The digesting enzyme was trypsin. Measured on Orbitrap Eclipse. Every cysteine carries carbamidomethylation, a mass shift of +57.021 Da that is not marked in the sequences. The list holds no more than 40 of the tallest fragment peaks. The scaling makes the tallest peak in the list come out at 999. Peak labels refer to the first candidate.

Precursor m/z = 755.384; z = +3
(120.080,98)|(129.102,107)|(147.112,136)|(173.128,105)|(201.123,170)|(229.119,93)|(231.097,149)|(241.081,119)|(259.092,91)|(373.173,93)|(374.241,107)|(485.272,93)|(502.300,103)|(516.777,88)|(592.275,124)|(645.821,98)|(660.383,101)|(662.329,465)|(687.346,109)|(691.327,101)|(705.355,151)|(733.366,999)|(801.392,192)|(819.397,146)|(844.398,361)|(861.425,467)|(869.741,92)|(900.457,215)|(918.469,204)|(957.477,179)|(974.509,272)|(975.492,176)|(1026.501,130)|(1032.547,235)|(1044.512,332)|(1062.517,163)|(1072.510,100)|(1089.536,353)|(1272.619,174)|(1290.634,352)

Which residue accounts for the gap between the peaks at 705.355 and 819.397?
gap=114.042; residue=asparagine (N); residue mass=114.043

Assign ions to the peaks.
147.112 y1 +K
374.241 y3 +NI
502.300 y4 +Q
662.329 y5 +C
733.366 y6 +A
861.425 y7 +Q
974.509 y8 +L
1089.536 y9 +D
259.092 b2 +EE
592.275 b5 +PVH
705.355 b6 +I
819.397 b7 +N
918.469 b8 +V
975.492 b9 +G
1062.517 b10 +S
1290.634 b12 +LD
645.821 b12(2+)
129.102 y1-H2O
485.272 y4-NH3
844.398 y7-NH3
1072.510 y9-NH3
241.081 b2-H2O
687.346 b6-H2O
801.392 b7-H2O
900.457 b8-H2O
957.477 b9-H2O
1044.512 b10-H2O
1272.619 b12-H2O
231.097 a2
173.128 SL-CO internal
201.123 SL internal
229.119 LD internal
373.173 GSLD internal
660.383 PVHINV internal

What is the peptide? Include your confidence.
EEPVHINVGSLDLQACQNIK, probability 99%

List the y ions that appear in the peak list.
y1, y3, y4, y5, y6, y7, y8 and y9.